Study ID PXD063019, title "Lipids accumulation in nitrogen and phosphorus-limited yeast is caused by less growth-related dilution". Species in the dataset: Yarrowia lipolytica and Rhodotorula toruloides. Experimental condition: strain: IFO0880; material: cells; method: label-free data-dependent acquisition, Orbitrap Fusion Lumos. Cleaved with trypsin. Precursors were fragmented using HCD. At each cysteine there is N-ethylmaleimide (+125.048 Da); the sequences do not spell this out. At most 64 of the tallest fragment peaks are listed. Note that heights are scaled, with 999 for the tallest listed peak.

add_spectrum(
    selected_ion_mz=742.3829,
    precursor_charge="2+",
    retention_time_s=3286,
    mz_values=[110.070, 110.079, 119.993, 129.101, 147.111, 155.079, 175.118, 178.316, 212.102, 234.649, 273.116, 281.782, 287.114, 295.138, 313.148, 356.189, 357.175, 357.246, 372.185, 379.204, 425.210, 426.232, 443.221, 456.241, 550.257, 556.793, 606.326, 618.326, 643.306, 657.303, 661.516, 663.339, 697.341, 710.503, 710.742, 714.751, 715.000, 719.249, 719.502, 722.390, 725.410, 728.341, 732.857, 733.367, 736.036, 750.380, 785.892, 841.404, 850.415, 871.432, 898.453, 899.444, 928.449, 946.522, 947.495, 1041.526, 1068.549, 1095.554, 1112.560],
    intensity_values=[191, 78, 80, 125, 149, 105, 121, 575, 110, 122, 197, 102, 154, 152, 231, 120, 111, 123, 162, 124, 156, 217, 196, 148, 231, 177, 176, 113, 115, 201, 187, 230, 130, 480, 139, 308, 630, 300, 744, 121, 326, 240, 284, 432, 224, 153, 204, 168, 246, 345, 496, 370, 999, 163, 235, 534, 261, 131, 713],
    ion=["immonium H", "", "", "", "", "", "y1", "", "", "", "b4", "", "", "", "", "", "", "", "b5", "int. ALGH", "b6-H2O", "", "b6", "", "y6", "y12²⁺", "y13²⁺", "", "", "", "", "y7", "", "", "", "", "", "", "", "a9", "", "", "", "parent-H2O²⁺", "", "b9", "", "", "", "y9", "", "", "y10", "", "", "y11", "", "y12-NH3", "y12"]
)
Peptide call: SGGAVALGHALGSSGSR - very strong
Chemical formula: C60H102N22O22
Calculated mass: 1482.7539 Da
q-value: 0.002
Neutral mass: 1482.751 Da
Cleavage: one end was not made by the enzyme
Stretches of unproven order: S1-A4, G12-S16